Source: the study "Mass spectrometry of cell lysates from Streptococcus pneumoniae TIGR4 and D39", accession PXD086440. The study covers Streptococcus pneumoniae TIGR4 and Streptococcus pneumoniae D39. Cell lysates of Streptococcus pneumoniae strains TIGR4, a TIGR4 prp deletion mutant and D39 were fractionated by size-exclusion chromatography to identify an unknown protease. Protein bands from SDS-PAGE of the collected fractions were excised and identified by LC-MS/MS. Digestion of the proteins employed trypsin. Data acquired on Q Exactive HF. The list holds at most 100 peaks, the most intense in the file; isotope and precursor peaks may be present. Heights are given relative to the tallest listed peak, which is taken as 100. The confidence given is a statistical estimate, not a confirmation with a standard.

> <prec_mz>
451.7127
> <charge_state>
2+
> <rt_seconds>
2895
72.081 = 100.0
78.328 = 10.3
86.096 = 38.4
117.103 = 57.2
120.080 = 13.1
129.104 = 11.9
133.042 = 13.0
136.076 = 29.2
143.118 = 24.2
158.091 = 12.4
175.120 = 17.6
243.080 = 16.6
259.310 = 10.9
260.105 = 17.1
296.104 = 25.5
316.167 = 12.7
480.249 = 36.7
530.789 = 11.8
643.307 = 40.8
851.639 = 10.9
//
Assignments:
  175.120 y1 +R
  480.249 y4 +FTG
  643.307 y5 +Y
  260.105 b2 +VC[+57.0215]
  158.091 y1-NH3
  316.167 y3-NH3
  72.081 imm. V
  120.080 imm. F
  133.042 imm. C(cam)
  136.076 imm. Y
Assignment: VC[+57.0215]YFTGR - strong
PTMs: carbamidomethylation on C2
Molecular formula: C40H59N11O11S
Calculated mass: 901.4116 Da
Error: -0.9 ppm
Matched intensity: 57%
Source protein: Large ribosomal subunit protein bL28 (rpmB, Q04M37)
Location: 4-10
Neutral mass: 901.411 Da
Residues the ladder does not order: V1-C2, F4-G6